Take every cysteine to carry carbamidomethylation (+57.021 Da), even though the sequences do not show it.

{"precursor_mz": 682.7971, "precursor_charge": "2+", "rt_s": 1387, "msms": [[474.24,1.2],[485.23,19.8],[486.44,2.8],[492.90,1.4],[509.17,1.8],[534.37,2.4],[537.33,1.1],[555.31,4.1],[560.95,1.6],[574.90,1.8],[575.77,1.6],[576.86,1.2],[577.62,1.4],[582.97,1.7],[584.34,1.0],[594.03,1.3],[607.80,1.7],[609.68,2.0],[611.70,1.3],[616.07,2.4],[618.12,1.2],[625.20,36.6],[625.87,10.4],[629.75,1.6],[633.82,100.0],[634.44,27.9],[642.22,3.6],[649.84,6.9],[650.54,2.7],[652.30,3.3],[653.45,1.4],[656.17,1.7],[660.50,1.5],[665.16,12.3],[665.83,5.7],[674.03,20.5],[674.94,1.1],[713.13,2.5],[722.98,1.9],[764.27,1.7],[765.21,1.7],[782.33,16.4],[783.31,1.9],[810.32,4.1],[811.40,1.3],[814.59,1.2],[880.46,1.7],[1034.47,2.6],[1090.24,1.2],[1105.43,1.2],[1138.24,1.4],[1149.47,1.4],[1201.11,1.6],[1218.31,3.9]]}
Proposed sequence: NTDSHSAS[Phospho]PQLK
Confidence: 99%
Chemical formula: C52H86N17O24P; Calculated monoisotopic mass: 1363.5769 Da; Precursor error: +2.0 ppm; Backbone bonds with an ion: 7 of 11; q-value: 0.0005; From protein: DNA topoisomerase 2-binding protein 1 (Topbp1, Q6ZQF0); Protein positions: 883-894
Peak assignments: 485.23 (y4), 652.30 (y5), 810.32 (y7), 1034.47 (y9), 625.87 (y11^2), 555.31 (b5), 642.22 (b6), 713.13 (b7), 1218.31 (b11), 782.33 (b8-H3PO4), 625.20 (b6-NH3 or y6-H3PO4), 633.82 (precursor-H3PO4^2), 674.03 (precursor-H2O^2), 653.45 (y5 isotope), 783.31 (b8-H3PO4 isotope), 811.40 (y7 isotope)

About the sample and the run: The sample originates from Mus musculus. Recorded for this sample: run type: fraction series; material: testis; extract: phosphopeptides, SCX-IMAC enrichment; fraction: 10. The proteins were cleaved with trypsin. The spectra come from LTQ Orbitrap, and fragmentation was by CID. Fragment tolerance: 0.5 m/z.